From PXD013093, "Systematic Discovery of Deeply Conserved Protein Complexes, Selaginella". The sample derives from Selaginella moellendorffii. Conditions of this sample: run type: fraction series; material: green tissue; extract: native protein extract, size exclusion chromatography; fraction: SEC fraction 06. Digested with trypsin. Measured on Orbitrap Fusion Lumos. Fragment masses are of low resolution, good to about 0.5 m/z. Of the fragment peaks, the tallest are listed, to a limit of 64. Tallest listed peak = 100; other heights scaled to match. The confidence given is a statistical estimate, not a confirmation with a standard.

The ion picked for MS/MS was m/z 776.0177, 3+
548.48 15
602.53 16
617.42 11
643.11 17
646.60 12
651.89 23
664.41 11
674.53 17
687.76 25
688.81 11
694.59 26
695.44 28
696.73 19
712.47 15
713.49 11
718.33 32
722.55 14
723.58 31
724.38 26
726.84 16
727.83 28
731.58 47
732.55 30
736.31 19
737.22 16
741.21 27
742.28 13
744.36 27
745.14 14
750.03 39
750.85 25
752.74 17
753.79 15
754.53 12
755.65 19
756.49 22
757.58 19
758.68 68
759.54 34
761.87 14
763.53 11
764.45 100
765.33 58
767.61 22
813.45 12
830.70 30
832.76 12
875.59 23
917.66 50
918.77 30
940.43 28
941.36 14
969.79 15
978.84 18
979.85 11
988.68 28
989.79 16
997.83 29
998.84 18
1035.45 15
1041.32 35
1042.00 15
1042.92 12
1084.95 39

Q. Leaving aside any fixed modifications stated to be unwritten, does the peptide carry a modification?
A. The answer is no.

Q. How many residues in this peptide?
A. Peptide length = 22 residues.

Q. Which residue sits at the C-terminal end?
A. It is lysine (K).

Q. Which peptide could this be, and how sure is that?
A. GTSSDESHSFTTTASVEDDKPK - very high

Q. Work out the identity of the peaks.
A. 602.53 (y5), 646.60 (y12(2+)), 664.41 (b7), 723.58 (y20(3+)), 731.58 (y6), 763.53 (y14(2+)), 830.70 (y7), 875.59 (y16(2+)), 917.66 (y8), 918.77 (y8 isotope), 940.43 (y17(2+)), 988.68 (y9), 989.79 (y9 isotope), 997.83 (y18(2+)), 1035.45 (b10), 1041.32 (y19(2+)), 1084.95 (y20(2+))

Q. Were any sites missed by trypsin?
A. Count: 0.